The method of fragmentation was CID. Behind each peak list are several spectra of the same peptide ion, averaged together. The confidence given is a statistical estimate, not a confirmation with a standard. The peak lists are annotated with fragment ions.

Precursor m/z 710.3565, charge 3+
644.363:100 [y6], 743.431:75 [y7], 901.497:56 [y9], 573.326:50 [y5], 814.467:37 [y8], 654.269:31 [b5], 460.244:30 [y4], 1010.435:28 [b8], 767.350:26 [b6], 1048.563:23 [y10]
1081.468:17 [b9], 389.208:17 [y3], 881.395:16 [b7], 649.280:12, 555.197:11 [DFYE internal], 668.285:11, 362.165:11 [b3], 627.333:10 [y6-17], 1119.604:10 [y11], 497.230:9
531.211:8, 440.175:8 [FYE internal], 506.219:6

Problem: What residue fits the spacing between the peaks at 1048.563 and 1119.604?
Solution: Peak-to-peak difference 71.041; matches alanine (A), residue mass 71.037.

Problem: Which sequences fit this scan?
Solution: VDFYEINEAFSAVALANQK
Confidence in the match: very strong